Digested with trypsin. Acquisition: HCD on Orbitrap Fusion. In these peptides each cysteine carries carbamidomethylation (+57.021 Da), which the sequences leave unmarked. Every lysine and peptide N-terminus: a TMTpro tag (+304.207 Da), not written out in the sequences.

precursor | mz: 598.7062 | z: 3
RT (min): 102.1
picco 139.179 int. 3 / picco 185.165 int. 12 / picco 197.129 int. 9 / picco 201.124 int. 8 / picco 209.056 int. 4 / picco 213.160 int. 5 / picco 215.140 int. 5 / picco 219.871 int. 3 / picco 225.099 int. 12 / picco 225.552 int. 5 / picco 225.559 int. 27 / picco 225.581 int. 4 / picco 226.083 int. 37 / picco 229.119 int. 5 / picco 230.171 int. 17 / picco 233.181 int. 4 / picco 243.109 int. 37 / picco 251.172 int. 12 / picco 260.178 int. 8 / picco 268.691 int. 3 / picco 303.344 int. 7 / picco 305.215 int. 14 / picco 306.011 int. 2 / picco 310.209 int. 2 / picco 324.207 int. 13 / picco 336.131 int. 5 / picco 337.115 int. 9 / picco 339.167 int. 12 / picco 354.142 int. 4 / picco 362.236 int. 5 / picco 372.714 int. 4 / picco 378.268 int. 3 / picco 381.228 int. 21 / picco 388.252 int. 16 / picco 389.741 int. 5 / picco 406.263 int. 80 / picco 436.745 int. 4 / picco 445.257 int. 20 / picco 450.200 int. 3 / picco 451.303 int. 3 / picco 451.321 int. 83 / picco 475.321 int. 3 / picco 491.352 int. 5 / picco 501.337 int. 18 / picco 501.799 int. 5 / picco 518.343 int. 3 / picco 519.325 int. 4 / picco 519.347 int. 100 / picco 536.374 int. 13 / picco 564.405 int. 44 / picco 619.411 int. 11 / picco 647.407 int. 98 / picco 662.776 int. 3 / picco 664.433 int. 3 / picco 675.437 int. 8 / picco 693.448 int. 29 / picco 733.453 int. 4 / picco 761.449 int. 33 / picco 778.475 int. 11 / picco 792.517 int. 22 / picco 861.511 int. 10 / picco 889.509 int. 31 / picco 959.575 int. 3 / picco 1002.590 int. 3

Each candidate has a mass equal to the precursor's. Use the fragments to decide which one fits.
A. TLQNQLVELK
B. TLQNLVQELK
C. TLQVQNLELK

Candidate A, TLQNQLVELK.

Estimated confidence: 0.99
Annotated peaks:
- 185.17: int. LV-CO
- 201.12: int. VE-CO
- 213.16: int. LV
- 229.12: int. VE
- 243.11: int. QN
- 305.22: intact tag
- 378.27: a1+
- 388.25: y4-NH3++
- 406.26: b1+
- 451.32: y1+
- 491.35: a2+
- 501.34: b2-H2O+
- 519.35: b2+
- 564.41: y2+
- 619.41: a3+
- 647.41: b3+
- 675.44: y3-H2O+
- 693.45: y3+
- 733.45: a4+
- 761.45: b4+
- 792.52: y4+
- 861.51: a5+
- 889.51: b5+
- 1002.59: b6+